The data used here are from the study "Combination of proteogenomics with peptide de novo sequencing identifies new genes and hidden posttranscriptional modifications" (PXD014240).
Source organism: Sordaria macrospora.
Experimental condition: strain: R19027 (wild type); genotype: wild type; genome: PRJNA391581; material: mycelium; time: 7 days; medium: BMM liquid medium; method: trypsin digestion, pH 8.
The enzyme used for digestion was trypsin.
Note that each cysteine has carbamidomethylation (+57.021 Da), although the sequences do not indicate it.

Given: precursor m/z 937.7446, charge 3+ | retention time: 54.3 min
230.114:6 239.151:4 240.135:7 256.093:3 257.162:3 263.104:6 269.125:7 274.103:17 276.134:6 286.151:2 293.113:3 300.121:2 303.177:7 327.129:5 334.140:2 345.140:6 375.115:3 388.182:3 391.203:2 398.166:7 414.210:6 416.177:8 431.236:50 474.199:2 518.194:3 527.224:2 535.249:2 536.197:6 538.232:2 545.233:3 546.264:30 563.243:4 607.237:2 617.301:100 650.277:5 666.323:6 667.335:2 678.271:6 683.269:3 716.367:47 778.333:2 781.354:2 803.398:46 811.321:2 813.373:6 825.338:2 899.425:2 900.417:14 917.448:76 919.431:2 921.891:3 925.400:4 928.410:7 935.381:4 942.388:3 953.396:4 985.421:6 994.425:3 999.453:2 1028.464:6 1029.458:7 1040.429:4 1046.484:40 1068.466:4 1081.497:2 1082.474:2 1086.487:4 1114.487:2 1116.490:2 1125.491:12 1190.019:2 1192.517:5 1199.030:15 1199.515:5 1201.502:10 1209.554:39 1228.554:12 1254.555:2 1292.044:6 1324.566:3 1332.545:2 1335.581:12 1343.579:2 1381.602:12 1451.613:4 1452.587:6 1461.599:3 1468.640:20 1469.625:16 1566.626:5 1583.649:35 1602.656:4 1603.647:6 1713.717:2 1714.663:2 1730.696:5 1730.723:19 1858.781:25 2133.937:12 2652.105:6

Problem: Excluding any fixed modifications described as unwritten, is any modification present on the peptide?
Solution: Yes, report deamidation on N12.

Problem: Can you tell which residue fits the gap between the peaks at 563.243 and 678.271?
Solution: Gap of 115.028 observed, consistent with residue mass 115.027 for aspartate (D).

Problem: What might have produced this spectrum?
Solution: AASGEFDFQKFN(deam)SGDYENSVADQQR
Est. probability: 0.98

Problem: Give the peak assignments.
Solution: y5 = 617.301, y8 = 917.448, y3 = 431.236, y6 = 716.367, y7 = 803.398, y9 = 1046.484, y10 = 1209.554, y14 = 1583.649, y4 = 546.264, y13 = 1468.640, y15 = 1730.723, internal SGE = 274.103, b14-H2O = 1469.625, y8-NH3 = 900.417, b11 = 1228.554, y12 = 1381.602, y18 = 2133.937, b5 = 416.177, y2 = 303.177, y9-NH3 = 1029.458, b4-H2O = 269.125, b5-H2O = 398.166, internal FQ = 276.134, b3 = 230.114, y9-H2O = 1028.464, internal ASGE = 345.140, y17-NH3²⁺ = 985.421, b7 = 678.271, y23-NH3 = 2652.105, y3-NH3 = 414.210, b15 iso1 = 1603.647, internal FD = 263.104, a7 = 650.277, y10-NH3 = 1192.517, y14-NH3 = 1566.626, b15 = 1602.656, a9 = 925.400, y13-NH3 = 1451.613, b9-H2O = 935.381, b9 = 953.396, b6 = 563.243, internal N(deam)SGD = 375.115, internal SGE-H2O = 256.093, a5 = 388.182, internal QK = 257.162, b6-H2O = 545.233, y11 = 1324.566, internal YE = 293.113, b8 = 825.338, b12 = 1343.579, internal FDFQ = 538.232, y19-NH3²⁺ = 1116.490, y21-NH3²⁺ = 1254.555, y8-H2O = 899.425, y20-NH3²⁺ = 1190.019, y15-NH3 = 1713.717, internal GEF = 334.140, y2-NH3 = 286.151, a6 = 535.249, b10 = 1081.497

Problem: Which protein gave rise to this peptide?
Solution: Alpha-1,4 glucan phosphorylase (SMACR_09126, A0A8S8ZGG3), residues 305 to 329.

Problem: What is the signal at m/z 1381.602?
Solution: m/z 1381.602 corresponds to y12, i.e. the last 12 residues (GDYENSVADQQR), charge 1+.

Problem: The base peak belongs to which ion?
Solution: m/z 617.301 is y5: the last 5 residues (ADQQR), charge 1+.